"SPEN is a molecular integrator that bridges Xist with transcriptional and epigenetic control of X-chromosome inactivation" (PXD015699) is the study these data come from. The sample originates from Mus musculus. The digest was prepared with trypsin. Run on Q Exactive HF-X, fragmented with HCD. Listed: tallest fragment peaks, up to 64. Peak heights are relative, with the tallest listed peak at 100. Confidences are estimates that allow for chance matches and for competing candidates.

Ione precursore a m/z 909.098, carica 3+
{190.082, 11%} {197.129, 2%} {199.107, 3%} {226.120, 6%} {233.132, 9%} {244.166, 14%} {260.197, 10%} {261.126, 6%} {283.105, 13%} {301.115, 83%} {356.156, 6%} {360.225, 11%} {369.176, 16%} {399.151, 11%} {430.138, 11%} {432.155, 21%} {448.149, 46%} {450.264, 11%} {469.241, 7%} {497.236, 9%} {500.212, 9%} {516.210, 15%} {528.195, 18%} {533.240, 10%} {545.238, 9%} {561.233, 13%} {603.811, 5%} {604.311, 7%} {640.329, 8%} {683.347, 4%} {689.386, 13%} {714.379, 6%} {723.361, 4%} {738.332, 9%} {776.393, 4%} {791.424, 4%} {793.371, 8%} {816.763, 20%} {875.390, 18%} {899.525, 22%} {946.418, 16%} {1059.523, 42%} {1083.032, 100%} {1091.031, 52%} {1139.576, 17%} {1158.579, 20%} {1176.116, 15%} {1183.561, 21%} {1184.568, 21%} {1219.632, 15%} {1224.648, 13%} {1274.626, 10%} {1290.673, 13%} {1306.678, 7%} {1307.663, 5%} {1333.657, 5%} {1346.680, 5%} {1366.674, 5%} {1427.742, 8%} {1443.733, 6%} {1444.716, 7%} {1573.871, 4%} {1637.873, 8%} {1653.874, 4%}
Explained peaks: y3 = 360.225, y11 = 1219.632, y12 = 1290.673, y13 = 1427.742, y13^2 = 714.379, y15 = 1637.873, y20^2 = 1083.032, y21^2 = 1139.576, b3 = 301.115, b4 = 448.149, b5 = 561.233, b3-H2O = 283.105, b4-H2O = 430.138, b5-CH4SO = 497.236, a5 = 533.240, internal PGED = 399.151, internal PGEDE = 528.195
Best candidate: DGQM(+15.99)LPGEDEPLHALVTANTMENVK
Confidence: 0.90
PTMs: oxidation on M4; Formula: C114H185N31O42S2; Monoisotopic mass: 2724.2735 Da; Share of listed intensity explained: 42%; Bonds covered: 8 of 24; Measured neutral mass: 2724.272 Da